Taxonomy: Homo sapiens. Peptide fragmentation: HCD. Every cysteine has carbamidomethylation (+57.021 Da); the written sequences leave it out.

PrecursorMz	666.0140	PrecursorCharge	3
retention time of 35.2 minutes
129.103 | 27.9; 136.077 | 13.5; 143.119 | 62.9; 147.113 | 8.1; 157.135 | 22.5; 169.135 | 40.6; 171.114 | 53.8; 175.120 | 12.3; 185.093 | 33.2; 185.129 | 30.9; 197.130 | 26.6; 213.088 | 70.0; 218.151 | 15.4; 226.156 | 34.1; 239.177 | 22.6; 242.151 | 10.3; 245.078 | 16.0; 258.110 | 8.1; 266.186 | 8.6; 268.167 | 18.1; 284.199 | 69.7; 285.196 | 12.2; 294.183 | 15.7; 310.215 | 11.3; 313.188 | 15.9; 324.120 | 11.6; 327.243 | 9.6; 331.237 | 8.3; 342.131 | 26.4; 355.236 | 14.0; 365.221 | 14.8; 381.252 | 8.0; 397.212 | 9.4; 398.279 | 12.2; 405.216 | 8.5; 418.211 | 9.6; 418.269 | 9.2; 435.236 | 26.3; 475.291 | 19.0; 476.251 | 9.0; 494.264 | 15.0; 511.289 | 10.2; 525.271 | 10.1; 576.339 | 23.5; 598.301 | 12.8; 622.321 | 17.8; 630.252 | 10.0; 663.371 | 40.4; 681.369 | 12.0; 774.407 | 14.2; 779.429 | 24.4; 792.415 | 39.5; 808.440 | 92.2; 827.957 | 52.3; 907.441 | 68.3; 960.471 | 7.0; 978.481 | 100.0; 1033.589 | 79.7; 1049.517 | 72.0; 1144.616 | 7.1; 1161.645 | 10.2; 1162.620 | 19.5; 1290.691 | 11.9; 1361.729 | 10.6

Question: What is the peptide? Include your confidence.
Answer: PDEPPVAEQPKPLYPYR
Confidence: very strong, 99%

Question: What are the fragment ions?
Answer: 136.077 [imm Y], 175.120 [y1], 185.093 [a2], 213.088 [b2], 268.167 [int PVA], 294.183 [int PPV], 324.120 [b3-H2O], 342.131 [b3], 365.221 [int PPVA], 397.212 [int PVAE], 418.211 [y3-NH3], 435.236 [y3], 494.264 [int PPVAE], 525.271 [int PVAEQ], 598.301 [y4], 622.321 [int PPVAEQ], 681.369 [y11++], 779.429 [y13++], 808.440 [y6], 827.957 [y14++], 1033.589 [y8], 1144.616 [y9-NH3], 1161.645 [y9], 1290.691 [y10], 1361.729 [y11]

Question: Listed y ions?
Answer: y1, y3, y4, y6, y8, y9, y10, y11, y13 and y14.